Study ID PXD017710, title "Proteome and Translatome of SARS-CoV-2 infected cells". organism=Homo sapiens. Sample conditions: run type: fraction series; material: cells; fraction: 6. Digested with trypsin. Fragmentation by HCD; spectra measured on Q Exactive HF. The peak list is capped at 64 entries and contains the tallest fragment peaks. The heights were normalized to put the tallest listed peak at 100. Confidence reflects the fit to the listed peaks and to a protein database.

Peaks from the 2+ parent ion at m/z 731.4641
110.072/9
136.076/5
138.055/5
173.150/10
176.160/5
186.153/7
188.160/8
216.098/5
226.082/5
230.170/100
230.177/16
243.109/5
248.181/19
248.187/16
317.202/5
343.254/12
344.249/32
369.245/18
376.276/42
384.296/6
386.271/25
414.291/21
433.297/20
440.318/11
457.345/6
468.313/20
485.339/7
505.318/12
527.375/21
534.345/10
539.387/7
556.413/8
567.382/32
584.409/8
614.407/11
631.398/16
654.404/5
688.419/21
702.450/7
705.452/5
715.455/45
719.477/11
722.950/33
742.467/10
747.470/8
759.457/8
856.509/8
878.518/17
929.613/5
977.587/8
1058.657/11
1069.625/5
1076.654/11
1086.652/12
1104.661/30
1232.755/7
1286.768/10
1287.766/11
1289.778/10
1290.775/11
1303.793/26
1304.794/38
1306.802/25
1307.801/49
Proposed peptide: (+229.16)-RVVYPLEK(+229.16)
ID confidence: 99%
Mods: a TMT 6/10/11-plex tag on the N-terminus and a TMT 6/10/11-plex tag on K8 | Molecular formula: C63[13C]8H118N14[15N]2O16 | Calculated monoisotopic mass: 1460.9121 Da | Precursor error: +1.1 ppm | Intensity explained: 42% | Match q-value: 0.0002 | Protein: H/ACA ribonucleoprotein complex subunit DKC1 (DKC1, O60832) | Location: 284-291 | Protein's organism: Homo sapiens
Marked peaks:
376.276 → y1
505.318 → y2
715.455 → y4
878.518 → y5
977.587 → y6
1076.654 → y7
386.271 → b1
485.339 → b2
584.409 → b3
747.470 → b4
1086.652 → b7
468.313 → b2-NH3
567.382 → b3-NH3
1069.625 → b7-NH3
457.345 → a2
556.413 → a3
719.477 → a4
1058.657 → a7
722.950 → p-NH3++
136.076 → imm(Y)
230.170 → whole tag